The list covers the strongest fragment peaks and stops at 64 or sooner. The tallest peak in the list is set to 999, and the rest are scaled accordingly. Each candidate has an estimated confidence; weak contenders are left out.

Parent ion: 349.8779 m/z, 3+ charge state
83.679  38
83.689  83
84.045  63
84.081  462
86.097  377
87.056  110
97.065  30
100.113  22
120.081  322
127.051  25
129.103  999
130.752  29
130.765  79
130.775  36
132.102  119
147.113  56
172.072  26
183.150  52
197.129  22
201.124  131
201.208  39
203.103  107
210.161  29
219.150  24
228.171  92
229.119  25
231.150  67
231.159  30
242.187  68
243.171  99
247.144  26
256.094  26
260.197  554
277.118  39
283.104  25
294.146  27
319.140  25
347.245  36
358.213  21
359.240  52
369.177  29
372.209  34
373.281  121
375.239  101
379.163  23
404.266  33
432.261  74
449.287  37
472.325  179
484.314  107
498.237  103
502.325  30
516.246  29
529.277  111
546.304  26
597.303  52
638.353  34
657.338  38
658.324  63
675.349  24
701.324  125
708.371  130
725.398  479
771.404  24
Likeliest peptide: KVFGNEIKL 99%
Chemical formula: C49H82N12O13 | Calculated mass: 1046.6124 Da | Precursor error: -0.5 ppm | From protein: Nucleolin (NCL, P19338) | Position in protein: 370-378 | Protein's organism: Homo sapiens | Measured neutral mass: 1046.612 Da | Order taken from the database: K1-V2
Matched peaks: 84.045 is imm E-H2O | 84.081 is imm K-NH3 | 86.097 is imm L/I | 87.056 is imm N | 120.081 is imm F | 132.102 is y1 | 210.161 is b2-H2O | 228.171 is b2 | 242.187 is y2-H2O | 243.171 is y2-NH3 | 260.197 is y2 | 319.140 is int FGN | 347.245 is a3 | 358.213 is b3-NH3 | 373.281 is y3 | 375.239 is b3 | 404.266 is a4 | 432.261 is b4 | 484.314 is y4-H2O | 502.325 is y4 | 529.277 is b5-NH3 | 546.304 is b5 | 657.338 is b6-H2O | 658.324 is b6-NH3 | 675.349 is b6 | 771.404 is b7-NH3

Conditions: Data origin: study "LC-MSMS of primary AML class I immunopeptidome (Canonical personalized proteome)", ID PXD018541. The sample was obtained from Homo sapiens. Sample details: material: xenograft tumor from NSG mouse; clinical group: acute myeloid leukemia; extract: MHC class I peptides. Take into account that no protease digestion was applied to these peptides. Data acquired on Q Exactive HF.